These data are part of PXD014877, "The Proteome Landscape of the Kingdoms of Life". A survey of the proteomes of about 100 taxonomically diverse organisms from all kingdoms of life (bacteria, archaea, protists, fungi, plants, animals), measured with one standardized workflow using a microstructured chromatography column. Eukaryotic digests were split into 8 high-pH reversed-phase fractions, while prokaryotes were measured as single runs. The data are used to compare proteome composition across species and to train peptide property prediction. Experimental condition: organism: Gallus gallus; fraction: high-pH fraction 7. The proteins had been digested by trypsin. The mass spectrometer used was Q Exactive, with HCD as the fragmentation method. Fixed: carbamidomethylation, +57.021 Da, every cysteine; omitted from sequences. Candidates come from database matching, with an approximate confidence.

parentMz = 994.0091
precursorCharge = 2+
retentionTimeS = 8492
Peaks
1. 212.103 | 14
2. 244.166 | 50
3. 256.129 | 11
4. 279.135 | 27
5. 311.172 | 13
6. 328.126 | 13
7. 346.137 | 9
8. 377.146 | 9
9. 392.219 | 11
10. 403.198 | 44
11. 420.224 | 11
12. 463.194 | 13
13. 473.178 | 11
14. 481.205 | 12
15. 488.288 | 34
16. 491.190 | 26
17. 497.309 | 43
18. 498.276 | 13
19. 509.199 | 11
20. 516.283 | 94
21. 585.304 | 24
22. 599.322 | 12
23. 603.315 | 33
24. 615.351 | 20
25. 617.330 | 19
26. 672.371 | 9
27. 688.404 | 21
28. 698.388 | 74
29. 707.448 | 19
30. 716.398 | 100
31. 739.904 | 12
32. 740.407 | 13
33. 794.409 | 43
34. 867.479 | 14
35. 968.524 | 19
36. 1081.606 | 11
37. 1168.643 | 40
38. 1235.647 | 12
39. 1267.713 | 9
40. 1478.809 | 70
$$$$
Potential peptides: {"SGGGSYPNVSLTCPLPGVPK": "90%"}
Elemental formula: C87H139N23O28S | Precursor error: +7.8 ppm | Bonds covered: 10 of 19 | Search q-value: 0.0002 | Measured neutral mass: 1986.004 Da | Cleavage: one end was not made by the enzyme | Order not fixed by the main ion series: S1-S5, P7-N8, P14-L15, P16-V18, P19-K20
Annotated peaks: {"y14": 1478.809, "y2": 244.166, "y5": 497.309, "y11": 1168.643, "b6-H2O": 491.190, "y7": 707.448, "y9": 968.524, "y8": 867.479, "b5-H2O": 328.126, "y14^2 isotope": 740.407, "int PNV": 311.172, "a6": 481.205, "y14^2": 739.904, "y10": 1081.606, "b6": 509.199, "b5": 346.137, "y12": 1267.713}